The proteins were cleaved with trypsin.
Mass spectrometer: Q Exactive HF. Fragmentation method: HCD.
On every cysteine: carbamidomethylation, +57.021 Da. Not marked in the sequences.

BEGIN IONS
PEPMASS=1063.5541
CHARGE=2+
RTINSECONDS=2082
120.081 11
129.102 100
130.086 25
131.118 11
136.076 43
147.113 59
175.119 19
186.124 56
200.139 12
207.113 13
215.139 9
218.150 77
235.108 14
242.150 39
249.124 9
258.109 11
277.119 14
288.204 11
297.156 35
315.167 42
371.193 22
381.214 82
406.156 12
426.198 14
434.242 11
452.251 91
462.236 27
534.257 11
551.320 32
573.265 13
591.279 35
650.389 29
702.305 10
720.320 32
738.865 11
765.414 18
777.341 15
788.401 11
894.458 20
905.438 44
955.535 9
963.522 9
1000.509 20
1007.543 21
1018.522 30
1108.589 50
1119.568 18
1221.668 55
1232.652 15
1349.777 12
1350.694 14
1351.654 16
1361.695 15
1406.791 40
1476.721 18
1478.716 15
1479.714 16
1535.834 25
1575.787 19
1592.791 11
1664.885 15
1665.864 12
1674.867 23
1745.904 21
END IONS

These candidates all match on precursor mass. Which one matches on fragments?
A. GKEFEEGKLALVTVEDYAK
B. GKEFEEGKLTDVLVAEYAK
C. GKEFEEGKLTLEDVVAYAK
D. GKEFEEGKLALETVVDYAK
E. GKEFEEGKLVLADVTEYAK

The peptide is GKEFEEGKLTLEDVVAYAK (C). Compare the matched b and y ions: 18 for A, 20 for B, 32 for C, 18 for D and 18 for E.

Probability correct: 99%
Marked peaks:
  120.081 Imm-F
  129.102 y1-H2O+
  130.086 y1-NH3+
  136.076 Imm-Y
  147.113 y1+
  186.124 b2+
  200.139 y2-H2O+
  207.113 internal AY-CO
  215.139 internal LT
  218.150 y2+
  235.108 internal AY
  249.124 internal EF-CO
  277.119 internal EF
  297.156 b3-H2O+
  315.167 b3+
  381.214 y3+
  434.242 y4-H2O+
  452.251 y4+
  462.236 b4+
  534.257 internal KEFE
  551.320 y5+
  573.265 b5-H2O+
  591.279 b5+
  650.389 y6+
  702.305 b6-H2O+
  720.320 b6+
  738.865 b13++
  765.414 y7+
  777.341 b7+
  788.401 b14++
  894.458 y8+
  905.438 b8+
  1000.509 b9-H2O+
  1007.543 y9+
  1018.522 b9+
  1108.589 y10+
  1119.568 b10+
  1221.668 y11+
  1232.652 b11+
  1349.777 y12+
  1361.695 b12+
  1406.791 y13+
  1476.721 b13+
  1535.834 y14+
  1575.787 b14+
  1664.885 y15+
  1674.867 b15+
  1745.904 b16+